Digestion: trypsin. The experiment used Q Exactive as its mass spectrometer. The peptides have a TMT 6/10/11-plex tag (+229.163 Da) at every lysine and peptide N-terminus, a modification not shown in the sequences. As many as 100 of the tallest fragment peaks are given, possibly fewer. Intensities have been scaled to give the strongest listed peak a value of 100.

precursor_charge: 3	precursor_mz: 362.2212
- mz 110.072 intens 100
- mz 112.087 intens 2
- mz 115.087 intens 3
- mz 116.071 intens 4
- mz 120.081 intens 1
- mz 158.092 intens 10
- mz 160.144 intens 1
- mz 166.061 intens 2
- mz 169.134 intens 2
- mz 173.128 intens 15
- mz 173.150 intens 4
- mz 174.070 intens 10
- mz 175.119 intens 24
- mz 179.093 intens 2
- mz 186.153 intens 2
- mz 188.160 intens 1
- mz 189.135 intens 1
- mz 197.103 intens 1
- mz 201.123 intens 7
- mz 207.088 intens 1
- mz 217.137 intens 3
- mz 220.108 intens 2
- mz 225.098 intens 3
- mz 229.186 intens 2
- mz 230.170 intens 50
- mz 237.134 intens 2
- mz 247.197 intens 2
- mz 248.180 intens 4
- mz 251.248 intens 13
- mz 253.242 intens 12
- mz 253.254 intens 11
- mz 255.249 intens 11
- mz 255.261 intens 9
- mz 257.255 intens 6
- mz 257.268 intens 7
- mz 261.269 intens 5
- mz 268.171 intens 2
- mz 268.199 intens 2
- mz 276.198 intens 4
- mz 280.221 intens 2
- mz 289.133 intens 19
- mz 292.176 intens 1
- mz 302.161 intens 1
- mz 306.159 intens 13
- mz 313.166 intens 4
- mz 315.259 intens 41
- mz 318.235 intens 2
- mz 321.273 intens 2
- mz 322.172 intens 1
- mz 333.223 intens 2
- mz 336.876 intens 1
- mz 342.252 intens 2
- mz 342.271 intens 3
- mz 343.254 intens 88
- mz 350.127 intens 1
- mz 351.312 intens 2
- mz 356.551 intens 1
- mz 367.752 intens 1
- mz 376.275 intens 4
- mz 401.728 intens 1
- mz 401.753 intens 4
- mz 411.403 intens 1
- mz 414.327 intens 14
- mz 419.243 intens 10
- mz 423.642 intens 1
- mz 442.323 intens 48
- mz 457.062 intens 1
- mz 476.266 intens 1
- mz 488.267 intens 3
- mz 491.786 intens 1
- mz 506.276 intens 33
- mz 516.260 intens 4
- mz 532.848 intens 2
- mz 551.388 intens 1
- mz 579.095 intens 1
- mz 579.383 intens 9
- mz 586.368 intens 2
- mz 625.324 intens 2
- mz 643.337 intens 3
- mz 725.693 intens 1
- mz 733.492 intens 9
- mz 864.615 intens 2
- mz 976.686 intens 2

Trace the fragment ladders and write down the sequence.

The precursor sits at m/z 362.2212 with charge 3+, so the neutral mass is 1083.642 Da.

Take water plus a proton (19.018) as the start and read the y series from the C-terminus:
y1 175.119: +156.101 = R
y2 306.159: +131.040 = M
y3 419.243: +113.084 = L/I
y4 506.276: +87.033 = S
y5 643.337: +137.061 = H
Step from the last y ion to MH+: 441.31 = a gap that fits L/I + V, after taking off the terminal +229.16 (order open)

b series, reading in from the N-terminus, initial value a proton (1.007):
b1 343.254: +342.247 = L/I with the terminal +229.16
b2 442.323: +99.069 = V
b3 579.383: +137.060 = H

Spectrum assigned to LVHSIMR (calc. 1083.643 Da). Caveat: nothing in these steps tells L from I.

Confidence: confident, 99%
Assignments: 110.072 imm H, 343.254 b1, 230.170 intact tag, 442.323 b2, 315.259 a1, 506.276 y4, 175.119 y1, 289.133 y2-NH3, 173.128 internal SI-CO, 414.327 a2, 306.159 y2, 419.243 y3, 158.092 y1-NH3, 579.383 b3, 201.123 internal SI, 313.166 y5-H2O++, 643.337 y5, 225.098 internal HS, 488.267 y4-H2O, 112.087 imm R-NH3, 237.134 internal VH, 625.324 y5-H2O, 551.388 a3, 207.088 internal HS-H2O, 197.103 internal HS-CO, 322.172 y5++